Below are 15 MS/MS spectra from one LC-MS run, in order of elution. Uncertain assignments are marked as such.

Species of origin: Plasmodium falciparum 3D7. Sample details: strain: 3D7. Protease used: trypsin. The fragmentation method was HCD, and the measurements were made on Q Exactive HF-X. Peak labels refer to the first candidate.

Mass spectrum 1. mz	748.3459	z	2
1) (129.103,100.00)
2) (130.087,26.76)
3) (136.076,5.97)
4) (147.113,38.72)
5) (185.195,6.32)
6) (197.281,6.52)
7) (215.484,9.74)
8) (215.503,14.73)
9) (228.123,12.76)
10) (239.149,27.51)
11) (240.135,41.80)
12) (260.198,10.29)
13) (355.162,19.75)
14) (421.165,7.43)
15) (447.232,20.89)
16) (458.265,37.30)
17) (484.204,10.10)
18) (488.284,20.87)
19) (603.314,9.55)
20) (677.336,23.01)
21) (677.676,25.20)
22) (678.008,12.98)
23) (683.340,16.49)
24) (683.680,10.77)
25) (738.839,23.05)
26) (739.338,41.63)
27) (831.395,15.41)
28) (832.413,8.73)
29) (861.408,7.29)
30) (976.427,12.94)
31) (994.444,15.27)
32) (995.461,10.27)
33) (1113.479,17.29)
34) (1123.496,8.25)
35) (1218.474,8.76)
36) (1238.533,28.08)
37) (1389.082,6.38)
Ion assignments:
y1-H2O	129.103
y1-NH3	130.087
immonium Y	136.076
y1	147.113
b2-H2O	239.149
b2-NH3	240.135
y2	260.198
b3-NH3	355.162
b4-NH3	484.204
y4	488.284
y5	603.314
parent-H2O^2	738.839
parent-NH3^2	739.338
y7	831.395
y9	1123.496
b10-NH3	1218.474
y10	1238.533
Proposed peptide: QKDEYNNDNNIK picked at isotope +1, near certain
Molecular formula: C61H95N19O25; Bonds covered: 7 of 11; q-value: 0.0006; Measured neutral mass: 1494.677 Da (M+1 peak)

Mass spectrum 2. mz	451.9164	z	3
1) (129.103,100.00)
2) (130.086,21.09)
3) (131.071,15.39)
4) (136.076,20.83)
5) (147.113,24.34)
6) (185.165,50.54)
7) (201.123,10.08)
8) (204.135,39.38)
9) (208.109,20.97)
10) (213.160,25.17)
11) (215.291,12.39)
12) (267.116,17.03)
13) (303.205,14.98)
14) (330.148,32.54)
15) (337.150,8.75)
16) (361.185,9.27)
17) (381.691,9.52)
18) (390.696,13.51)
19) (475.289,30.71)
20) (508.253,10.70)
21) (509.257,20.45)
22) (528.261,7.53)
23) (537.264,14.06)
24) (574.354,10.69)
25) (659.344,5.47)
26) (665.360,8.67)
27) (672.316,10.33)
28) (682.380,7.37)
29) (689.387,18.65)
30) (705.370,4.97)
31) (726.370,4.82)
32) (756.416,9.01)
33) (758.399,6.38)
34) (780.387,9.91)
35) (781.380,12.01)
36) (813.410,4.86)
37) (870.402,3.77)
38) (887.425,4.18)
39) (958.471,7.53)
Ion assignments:
y1-H2O	129.103
y1-NH3	130.086
y1	147.113
y2	204.135
b2-H2O	208.109
y3	303.205
b3-H2O	337.150
b7-H2O^2	381.691
b7^2	390.696
y5	475.289
b5	537.264
y6	574.354
b6	665.360
y7	689.387
b7	780.387
Proposed peptide: QPELS(-h2o)KDVATVGK, toss-up; alternatively QPE(-h2o)LSKDVATVGK, long shot
Measured neutral mass: 1352.727 Da

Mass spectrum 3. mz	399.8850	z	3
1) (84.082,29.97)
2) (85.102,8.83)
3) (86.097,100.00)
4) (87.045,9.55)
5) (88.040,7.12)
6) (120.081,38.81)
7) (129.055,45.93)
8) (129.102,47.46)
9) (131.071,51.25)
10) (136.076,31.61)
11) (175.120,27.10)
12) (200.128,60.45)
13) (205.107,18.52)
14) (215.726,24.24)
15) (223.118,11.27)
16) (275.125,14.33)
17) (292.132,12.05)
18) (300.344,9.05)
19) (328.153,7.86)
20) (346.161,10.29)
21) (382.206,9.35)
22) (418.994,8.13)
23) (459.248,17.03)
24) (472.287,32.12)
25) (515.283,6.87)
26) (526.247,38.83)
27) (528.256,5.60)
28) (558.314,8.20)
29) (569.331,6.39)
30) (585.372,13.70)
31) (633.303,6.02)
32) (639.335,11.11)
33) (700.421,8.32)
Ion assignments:
immonium L/I	86.097
immonium Y	136.076
y1	175.120
b2	275.125
b3-H2O	328.153
b3	346.161
b4	459.248
y4	526.247
b5	558.314
y5	639.335
Proposed peptide: HHAIVLGMYR picked at isotope +1, near certain
Molecular formula: C54H85N17O12S; Bonds covered: 6 of 9; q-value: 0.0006; Measured neutral mass: 1196.633 Da (M+1 peak)

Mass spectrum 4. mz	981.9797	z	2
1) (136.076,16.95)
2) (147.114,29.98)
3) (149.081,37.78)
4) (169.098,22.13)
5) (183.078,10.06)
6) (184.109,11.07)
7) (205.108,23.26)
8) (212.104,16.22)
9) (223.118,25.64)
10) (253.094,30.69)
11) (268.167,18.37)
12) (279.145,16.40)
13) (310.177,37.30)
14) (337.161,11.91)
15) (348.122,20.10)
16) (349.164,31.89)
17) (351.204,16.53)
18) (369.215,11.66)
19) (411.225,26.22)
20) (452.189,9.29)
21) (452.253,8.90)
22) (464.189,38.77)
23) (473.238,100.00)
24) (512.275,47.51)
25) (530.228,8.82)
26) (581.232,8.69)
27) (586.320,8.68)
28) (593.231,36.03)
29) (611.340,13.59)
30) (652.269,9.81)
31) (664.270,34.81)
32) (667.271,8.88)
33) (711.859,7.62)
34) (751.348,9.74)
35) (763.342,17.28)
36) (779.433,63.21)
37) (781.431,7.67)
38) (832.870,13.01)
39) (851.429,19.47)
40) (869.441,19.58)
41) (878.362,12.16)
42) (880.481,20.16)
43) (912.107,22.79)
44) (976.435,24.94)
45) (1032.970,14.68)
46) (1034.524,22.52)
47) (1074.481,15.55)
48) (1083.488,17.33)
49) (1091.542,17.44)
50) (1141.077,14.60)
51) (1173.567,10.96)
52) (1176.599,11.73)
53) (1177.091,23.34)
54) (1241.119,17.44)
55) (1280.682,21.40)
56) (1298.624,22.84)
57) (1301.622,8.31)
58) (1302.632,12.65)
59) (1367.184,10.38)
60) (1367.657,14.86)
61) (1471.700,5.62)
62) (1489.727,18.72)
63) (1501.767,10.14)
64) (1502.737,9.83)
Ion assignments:
y1	147.114
b3	348.122
y4	473.238
b5-H2O	530.228
y5	586.320
y10	1173.567
y11	1301.622
y11+i	1302.632
b13-H2O	1471.700
b13	1489.727
y13	1501.767
Proposed peptide: TDMLSLQNEESKIPNDK picked at isotope +1, toss-up; alternatively TDMLSIQNEESKIPNDK picked at isotope +1, toss-up
Measured neutral mass: 1961.945 Da (M+1 peak)

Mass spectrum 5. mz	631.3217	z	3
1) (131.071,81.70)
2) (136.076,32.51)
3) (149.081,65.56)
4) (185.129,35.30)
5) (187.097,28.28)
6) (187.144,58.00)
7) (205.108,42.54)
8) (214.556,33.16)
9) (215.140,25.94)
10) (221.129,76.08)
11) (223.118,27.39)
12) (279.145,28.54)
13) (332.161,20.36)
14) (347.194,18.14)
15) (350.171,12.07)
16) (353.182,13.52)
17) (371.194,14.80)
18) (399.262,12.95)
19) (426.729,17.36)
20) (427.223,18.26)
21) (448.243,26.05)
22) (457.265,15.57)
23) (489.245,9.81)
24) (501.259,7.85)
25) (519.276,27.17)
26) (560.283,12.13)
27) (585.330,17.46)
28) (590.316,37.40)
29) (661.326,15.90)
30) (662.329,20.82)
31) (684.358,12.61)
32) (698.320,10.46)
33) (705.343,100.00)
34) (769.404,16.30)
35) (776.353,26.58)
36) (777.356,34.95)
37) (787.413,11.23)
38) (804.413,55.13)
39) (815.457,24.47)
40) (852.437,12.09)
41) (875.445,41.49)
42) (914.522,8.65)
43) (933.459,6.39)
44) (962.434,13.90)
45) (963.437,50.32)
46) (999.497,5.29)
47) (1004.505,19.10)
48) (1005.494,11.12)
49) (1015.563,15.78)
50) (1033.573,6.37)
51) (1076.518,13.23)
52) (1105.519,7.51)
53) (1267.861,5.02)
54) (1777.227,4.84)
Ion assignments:
a2	187.144
b2	215.140
y3	347.194
internal-K(prop)GE-H2O	353.182
internal-K(prop)GE	371.194
b3	399.262
y4	448.243
y5-H2O	501.259
y5	519.276
b5	585.330
y6	590.316
y7	705.343
b7-H2O	769.404
b7	787.413
y8	804.413
y9	875.445
b9-H2O	999.497
y10	1004.505
Proposed peptide: TLK(prop)GETTTEAVDAATAEK, very likely
Molecular formula: C79H134N20O33; Bonds covered: 12 of 17; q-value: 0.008; Measured neutral mass: 1890.943 Da

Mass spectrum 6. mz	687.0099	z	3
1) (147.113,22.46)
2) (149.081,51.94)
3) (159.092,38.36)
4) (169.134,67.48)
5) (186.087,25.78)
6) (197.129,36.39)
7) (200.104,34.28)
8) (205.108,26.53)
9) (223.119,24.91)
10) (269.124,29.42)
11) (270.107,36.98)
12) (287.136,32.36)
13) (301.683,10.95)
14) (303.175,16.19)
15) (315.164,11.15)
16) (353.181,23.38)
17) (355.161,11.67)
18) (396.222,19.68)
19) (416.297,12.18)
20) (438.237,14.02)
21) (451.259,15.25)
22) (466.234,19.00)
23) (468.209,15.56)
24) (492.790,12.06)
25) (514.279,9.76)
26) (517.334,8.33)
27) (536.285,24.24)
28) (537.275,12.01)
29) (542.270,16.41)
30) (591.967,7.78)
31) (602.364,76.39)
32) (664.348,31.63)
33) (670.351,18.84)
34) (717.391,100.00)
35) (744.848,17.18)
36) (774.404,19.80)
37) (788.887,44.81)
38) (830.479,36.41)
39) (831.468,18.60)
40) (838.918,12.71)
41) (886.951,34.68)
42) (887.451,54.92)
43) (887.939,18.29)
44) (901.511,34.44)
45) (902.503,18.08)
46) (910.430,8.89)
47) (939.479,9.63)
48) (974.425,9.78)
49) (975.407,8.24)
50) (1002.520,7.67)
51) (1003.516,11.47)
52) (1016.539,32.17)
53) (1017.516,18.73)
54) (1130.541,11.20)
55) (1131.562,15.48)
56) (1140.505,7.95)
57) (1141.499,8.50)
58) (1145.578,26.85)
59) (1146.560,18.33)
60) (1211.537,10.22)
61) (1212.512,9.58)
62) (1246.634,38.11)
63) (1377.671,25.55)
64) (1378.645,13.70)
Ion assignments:
y1	147.113
internal-PV-CO	169.134
b2	186.087
internal-PV	197.129
internal-AQ	200.104
b3-H2O	269.124
b3-NH3	270.107
b3	287.136
y5^2	301.683
internal-PVAQ	396.222
y3	416.297
y8^2	451.259
b5-NH3	466.234
b6-H2O	536.285
b6-NH3	537.275
y5	602.364
b7-H2O	664.348
y6	717.391
y13-NH3^2	744.848
y14^2	788.887
y7	830.479
y16^2	886.951
y16^2+i	887.451
y8	901.511
y9	1016.539
b11-H2O	1140.505
b11-NH3	1141.499
y10	1145.578
b12-H2O	1211.537
b12-NH3	1212.512
y11	1246.634
y12	1377.671
Proposed peptide: QGTPVAQMTEDAIDGERLK, near certain
Molecular formula: C85H143N25O32S; Bonds covered: 13 of 18; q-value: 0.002; Measured neutral mass: 2058.008 Da

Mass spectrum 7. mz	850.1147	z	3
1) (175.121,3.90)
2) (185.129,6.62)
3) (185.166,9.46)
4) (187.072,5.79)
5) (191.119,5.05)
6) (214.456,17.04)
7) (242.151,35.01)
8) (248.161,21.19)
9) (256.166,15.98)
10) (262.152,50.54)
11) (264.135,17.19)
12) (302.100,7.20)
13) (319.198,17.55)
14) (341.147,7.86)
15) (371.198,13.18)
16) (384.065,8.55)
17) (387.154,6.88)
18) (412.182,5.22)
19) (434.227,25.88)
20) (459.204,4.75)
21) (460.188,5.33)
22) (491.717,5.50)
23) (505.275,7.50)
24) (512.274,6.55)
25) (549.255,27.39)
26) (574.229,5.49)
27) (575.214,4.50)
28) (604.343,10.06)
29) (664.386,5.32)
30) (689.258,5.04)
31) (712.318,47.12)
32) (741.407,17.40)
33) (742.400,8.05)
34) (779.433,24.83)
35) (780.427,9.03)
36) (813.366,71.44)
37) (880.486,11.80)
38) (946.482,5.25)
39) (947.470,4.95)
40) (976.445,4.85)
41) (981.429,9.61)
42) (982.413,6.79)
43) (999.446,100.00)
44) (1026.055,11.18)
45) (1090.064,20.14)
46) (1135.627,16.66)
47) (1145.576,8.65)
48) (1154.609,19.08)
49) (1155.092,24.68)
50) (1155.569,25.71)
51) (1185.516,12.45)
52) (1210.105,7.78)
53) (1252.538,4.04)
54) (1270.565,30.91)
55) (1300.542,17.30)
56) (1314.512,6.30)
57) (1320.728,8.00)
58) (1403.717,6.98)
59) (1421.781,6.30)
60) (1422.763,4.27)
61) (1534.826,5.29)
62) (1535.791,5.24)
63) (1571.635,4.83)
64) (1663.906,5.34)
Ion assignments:
y1	175.121
b3	256.166
y2	262.152
y6^2	371.198
y4	505.275
y5	604.343
y6	741.407
y16^2	946.482
y19^2	1090.064
y12	1403.717
Proposed peptide: VGVISSIDKNMGTYDIIHVKDSR picked at isotope +1, very likely
Molecular formula: C110H183N31O36S; Bonds covered: 9 of 22; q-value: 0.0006; Measured neutral mass: 2547.322 Da (M+1 peak)

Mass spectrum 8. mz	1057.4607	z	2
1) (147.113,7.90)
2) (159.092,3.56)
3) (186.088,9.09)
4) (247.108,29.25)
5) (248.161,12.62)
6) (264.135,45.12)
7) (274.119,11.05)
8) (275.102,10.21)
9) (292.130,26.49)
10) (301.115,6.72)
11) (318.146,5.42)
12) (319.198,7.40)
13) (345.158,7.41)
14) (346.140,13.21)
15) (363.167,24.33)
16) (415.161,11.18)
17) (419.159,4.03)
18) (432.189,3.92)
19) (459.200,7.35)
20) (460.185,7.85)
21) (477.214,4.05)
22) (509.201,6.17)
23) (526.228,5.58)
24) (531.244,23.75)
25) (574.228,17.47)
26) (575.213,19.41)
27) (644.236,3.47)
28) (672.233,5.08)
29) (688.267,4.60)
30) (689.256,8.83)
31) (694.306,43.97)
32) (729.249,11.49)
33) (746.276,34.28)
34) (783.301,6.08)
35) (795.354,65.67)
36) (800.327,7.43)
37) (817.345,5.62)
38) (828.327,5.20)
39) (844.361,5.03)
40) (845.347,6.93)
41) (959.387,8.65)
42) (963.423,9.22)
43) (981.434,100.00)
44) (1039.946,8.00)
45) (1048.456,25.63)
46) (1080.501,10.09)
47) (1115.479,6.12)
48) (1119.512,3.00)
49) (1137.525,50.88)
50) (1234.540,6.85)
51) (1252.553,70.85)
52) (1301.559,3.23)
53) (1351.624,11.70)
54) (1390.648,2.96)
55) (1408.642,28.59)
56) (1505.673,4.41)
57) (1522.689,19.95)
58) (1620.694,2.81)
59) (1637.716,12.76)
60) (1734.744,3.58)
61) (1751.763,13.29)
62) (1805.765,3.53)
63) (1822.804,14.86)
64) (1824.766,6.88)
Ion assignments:
y1	147.113
immonium W	159.092
internal-AN	186.088
y2	248.161
a2	264.135
b2-H2O	274.119
b2-NH3	275.102
b2	292.130
internal-AND	301.115
y3	319.198
b3-H2O	345.158
b3-NH3	346.140
b3	363.167
internal-ANDN	415.161
b4-H2O	459.200
b4-NH3	460.185
b4	477.214
y5	531.244
b5-H2O	574.228
b5-NH3	575.213
b6-H2O	688.267
b6-NH3	689.256
y6	694.306
b7-NH3	746.276
y7	795.354
b8-H2O	844.361
b8-NH3	845.347
b9-H2O	959.387
y8-H2O	963.423
y8	981.434
parent-H2O^2	1048.456
y9	1080.501
b11-H2O	1115.479
y10-H2O	1119.512
y10	1137.525
y11-H2O	1234.540
y11	1252.553
b12-H2O	1301.559
y12	1351.624
y13	1408.642
y14-NH3	1505.673
y14	1522.689
y15-NH3	1620.694
y15	1637.716
y16-NH3	1734.744
y16	1751.763
y17-NH3	1805.765
y17	1822.804
Proposed peptide: QYANDNGVDGVWTYD(-h2o)DATK, toss-up; alternatively QYANDNGVDGVWTYDD(-h2o)ATK, toss-up
Measured neutral mass: 2112.907 Da

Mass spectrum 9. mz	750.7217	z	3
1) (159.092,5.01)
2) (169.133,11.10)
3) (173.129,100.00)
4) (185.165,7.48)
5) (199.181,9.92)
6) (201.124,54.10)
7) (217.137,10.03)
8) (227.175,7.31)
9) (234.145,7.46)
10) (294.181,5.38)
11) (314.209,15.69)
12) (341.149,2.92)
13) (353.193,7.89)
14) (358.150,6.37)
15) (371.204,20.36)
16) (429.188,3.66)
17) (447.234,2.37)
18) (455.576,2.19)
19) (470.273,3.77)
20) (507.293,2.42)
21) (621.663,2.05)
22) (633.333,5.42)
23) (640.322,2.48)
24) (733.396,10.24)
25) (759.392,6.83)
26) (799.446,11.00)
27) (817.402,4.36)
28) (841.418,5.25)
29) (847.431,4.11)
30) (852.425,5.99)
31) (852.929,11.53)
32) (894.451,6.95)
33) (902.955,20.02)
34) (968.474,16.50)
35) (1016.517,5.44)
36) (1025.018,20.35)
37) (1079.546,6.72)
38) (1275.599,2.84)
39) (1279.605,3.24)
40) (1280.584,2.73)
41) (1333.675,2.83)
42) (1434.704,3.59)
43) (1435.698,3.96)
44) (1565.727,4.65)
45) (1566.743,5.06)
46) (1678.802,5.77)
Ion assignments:
a2	173.129
b2	201.124
y2	234.145
b3	314.209
y3-H2O	353.193
y3	371.204
y4	470.273
y5	633.333
y12^2	759.392
y14^2	852.425
y14^2+i	852.929
y15^2	902.955
y16^2	968.474
y17^2	1025.018
Proposed peptide: TVLMTADQMLNRIEYVHSK picked at isotope +1, near certain
Molecular formula: C97H161N27O30S2; Bonds covered: 9 of 18; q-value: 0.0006; Measured neutral mass: 2249.143 Da (M+1 peak)

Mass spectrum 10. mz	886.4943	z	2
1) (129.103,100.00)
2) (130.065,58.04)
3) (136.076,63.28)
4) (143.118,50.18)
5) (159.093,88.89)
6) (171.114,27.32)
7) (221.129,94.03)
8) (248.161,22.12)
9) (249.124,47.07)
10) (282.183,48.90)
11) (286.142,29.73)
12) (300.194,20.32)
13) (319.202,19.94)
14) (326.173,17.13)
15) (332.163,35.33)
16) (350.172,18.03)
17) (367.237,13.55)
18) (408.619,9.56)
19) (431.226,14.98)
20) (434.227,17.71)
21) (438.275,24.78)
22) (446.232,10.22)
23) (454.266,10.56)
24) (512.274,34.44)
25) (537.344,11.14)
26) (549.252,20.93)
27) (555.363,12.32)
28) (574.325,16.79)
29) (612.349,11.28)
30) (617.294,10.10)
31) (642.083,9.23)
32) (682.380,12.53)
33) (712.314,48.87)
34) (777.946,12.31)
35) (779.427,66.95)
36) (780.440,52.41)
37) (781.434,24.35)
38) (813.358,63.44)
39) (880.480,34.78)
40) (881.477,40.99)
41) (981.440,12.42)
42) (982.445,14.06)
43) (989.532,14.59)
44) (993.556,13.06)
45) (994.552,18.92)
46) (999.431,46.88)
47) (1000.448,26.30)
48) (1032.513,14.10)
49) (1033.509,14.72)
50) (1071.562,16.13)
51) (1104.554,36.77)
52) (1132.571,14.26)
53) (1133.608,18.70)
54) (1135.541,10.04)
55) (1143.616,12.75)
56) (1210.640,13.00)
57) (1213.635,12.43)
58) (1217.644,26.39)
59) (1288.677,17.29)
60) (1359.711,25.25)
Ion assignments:
b3-H2O	282.183
b3	300.194
y4	446.232
b6-H2O	537.344
b6	555.363
y5	574.325
b15^2	777.946
y9	989.532
y10	1104.554
y11	1217.644
y12	1288.677
y13	1359.711
Proposed peptide: VSILAAIDEASKKLN(deam)AQ, long shot; alternatively VSILAAIDEASKKLNAQ(deam), long shot
Measured neutral mass: 1770.974 Da

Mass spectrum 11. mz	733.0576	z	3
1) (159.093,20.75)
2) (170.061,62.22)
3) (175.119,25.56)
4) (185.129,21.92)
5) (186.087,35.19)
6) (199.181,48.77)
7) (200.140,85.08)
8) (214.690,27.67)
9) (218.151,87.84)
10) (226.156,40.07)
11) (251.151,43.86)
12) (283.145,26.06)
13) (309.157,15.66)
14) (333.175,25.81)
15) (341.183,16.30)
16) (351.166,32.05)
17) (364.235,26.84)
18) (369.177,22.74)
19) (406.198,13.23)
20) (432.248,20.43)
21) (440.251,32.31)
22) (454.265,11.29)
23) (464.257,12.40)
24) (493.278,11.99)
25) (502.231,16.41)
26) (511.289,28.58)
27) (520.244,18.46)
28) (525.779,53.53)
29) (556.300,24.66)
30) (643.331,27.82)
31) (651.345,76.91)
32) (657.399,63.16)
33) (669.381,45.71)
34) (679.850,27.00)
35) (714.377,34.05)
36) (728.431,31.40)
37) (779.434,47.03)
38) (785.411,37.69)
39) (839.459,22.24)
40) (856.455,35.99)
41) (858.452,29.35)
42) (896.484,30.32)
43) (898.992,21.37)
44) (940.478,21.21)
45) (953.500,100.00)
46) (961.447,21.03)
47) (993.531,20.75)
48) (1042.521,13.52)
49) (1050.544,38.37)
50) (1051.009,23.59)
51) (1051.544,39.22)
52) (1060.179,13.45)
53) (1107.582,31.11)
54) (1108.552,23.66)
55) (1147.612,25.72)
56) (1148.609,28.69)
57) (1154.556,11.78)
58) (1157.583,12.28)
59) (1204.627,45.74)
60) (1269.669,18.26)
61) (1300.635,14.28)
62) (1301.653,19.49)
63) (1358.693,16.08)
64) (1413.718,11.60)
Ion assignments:
y1	175.119
a2	199.181
internal-GPPG	309.157
internal-LN(-nh3)GT	369.177
b5-H2O	464.257
y10^2	525.779
y4	556.300
y5	643.331
y13^2	651.345
y14^2	679.850
y6	714.377
y7	785.411
b8	839.459
y8	856.455
y17^2	858.452
b9	896.484
y9	953.500
b10	993.531
y21^2	1042.521
y10	1050.544
y10+i	1051.544
y11	1107.582
b12	1147.612
b12+i	1148.609
y12	1204.627
y13	1301.653
y14	1358.693
Proposed peptide: LLN(-nh3)GTPLFGPPGPPAAASPFHR, likely
Measured neutral mass: 2196.151 Da

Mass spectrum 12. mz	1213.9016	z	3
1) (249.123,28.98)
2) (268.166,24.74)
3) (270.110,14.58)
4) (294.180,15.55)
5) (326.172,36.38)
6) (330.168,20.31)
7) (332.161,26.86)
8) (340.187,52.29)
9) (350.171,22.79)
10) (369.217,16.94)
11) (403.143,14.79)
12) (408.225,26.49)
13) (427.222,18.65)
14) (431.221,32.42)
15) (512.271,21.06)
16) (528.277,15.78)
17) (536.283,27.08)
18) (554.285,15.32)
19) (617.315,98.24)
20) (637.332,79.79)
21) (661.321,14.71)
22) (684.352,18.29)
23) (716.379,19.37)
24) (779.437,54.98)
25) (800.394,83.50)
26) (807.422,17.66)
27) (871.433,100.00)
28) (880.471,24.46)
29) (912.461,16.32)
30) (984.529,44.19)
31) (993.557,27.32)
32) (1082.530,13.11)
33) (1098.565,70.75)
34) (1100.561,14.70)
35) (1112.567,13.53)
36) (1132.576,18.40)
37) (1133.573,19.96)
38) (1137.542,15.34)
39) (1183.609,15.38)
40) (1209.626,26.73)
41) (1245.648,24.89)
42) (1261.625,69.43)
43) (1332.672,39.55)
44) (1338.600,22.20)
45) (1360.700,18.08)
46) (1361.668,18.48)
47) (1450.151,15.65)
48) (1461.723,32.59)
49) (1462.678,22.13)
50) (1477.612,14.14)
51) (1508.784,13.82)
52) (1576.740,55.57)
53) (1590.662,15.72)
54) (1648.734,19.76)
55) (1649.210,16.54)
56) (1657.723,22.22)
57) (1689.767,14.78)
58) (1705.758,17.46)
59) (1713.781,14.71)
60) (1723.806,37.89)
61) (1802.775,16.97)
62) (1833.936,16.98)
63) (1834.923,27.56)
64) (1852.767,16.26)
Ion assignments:
y2	294.180
y3	408.225
y7-H2O^2	427.222
y4	536.283
y5	637.332
y6	800.394
y7	871.433
y8	984.529
y9	1098.565
y10	1261.625
y11	1332.672
y24^2	1450.151
y12	1461.723
y13	1576.740
y28-NH3^2	1648.734
y14-H2O	1705.758
y29^2	1713.781
y14	1723.806
Proposed peptide: IVISNNVNSYMHNSDNLFDEAYNLAYTQNFK picked at isotope +1, very likely
Molecular formula: C161H236N42O53S; Bonds covered: 15 of 30; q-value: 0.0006; Measured neutral mass: 3638.683 Da (M+1 peak)

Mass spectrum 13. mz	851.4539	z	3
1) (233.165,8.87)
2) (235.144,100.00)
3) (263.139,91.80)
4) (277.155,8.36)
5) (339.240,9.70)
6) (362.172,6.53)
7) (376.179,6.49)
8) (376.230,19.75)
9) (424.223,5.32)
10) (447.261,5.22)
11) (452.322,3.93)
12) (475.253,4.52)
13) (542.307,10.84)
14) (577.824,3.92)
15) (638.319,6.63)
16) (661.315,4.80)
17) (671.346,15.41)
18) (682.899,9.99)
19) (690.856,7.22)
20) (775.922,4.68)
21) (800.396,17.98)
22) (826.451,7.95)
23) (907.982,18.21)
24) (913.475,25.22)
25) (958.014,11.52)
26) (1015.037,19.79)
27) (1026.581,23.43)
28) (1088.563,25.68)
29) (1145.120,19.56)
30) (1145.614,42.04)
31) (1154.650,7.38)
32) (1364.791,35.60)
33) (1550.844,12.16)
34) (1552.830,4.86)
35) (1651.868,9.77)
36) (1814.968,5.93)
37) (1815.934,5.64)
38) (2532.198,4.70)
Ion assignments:
a2	235.144
b2	263.139
internal-YL	277.155
internal-PLK	339.240
internal-FDV	362.172
b3	376.230
internal-YLF	424.223
internal-PLKI	452.322
internal-LFDV	475.253
y5	542.307
y10^2	577.824
b5	638.319
y6	671.346
y12^2	682.899
y14^2	775.922
y7	800.396
y15^2	826.451
y16^2	907.982
y8	913.475
y18^2	1015.037
y19^2	1088.563
y20^2	1145.120
y20^2+i	1145.614
y10	1154.650
y12	1364.791
y14	1550.844
y16	1814.968
Proposed peptide: VYLFDVYTGEPLKIIEENGPVR picked at isotope +1, near certain
Molecular formula: C119H183N27O35; Bonds covered: 13 of 21; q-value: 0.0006; Measured neutral mass: 2551.340 Da (M+1 peak)

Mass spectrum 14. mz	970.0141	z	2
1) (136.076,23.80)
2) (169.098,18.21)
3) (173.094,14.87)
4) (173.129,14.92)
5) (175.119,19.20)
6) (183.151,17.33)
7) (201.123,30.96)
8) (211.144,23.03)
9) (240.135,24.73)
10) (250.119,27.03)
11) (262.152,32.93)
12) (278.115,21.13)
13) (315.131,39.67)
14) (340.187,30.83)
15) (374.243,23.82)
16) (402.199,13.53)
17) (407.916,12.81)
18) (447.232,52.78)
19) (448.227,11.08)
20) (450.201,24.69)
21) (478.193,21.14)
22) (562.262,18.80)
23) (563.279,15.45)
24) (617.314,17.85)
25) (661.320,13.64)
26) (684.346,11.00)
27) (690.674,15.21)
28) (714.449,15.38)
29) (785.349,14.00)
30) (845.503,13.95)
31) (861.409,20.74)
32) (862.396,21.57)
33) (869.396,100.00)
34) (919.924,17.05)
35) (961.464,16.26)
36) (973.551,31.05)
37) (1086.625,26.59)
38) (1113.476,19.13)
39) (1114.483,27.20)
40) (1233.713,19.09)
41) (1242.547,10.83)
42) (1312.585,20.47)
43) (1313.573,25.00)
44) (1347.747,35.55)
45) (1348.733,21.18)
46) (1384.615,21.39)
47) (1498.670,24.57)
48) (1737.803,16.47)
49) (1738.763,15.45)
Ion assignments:
immonium Y	136.076
a2	173.094
b3	315.131
y3	374.243
a4	450.201
b4	478.193
y6	714.449
y7	845.503
y8	973.551
y9	1086.625
y10	1233.713
y11	1347.747
Proposed peptide: AENYLNFLQMNLLNLK picked at isotope +1, near certain
Molecular formula: C88H140N22O25S; Bonds covered: 9 of 15; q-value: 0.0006; Measured neutral mass: 1938.014 Da (M+1 peak)

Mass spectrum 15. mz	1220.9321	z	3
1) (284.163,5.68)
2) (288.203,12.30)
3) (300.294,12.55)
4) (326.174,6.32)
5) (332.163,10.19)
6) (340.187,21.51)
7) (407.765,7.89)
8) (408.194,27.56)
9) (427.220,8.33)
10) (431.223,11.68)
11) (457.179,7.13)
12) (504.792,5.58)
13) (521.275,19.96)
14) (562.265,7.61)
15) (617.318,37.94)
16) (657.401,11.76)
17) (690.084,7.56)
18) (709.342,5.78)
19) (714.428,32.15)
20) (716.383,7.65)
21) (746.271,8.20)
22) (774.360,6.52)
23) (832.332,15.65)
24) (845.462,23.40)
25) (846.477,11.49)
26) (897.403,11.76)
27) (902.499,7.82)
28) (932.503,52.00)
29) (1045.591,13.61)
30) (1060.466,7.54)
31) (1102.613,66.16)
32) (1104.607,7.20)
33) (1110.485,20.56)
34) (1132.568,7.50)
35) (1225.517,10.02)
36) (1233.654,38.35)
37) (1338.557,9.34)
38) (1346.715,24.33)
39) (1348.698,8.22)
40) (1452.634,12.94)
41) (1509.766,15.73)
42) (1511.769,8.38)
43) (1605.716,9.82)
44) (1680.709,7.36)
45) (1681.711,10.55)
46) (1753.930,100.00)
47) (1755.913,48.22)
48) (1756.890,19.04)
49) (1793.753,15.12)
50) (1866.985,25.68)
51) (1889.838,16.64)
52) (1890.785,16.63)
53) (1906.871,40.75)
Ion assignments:
y2	288.203
internal-LSM	332.163
internal-PFY	408.194
internal-NNNN	457.179
internal-LPFY	521.275
y12^2	617.318
y6	657.401
internal-PFYIMG	709.342
y7	714.428
b15-NH3^2	832.332
y8	845.462
b16^2	897.403
y9	932.503
y10	1045.591
y11	1102.613
y20^2	1104.607
b10	1110.485
y12	1233.654
b12	1338.557
y13	1346.715
b13	1452.634
y14	1509.766
b15	1680.709
b15+i	1681.711
y16	1753.930
b16	1793.753
y17	1866.985
b17-NH3	1889.838
b17	1906.871
Proposed peptide: DNNSSLHDNINNNNNILPFYIMGLSMGGNVVLR picked at isotope +1, near certain
Molecular formula: C156H247N47O51S2; Bonds covered: 16 of 32; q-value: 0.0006; Measured neutral mass: 3659.774 Da (M+1 peak)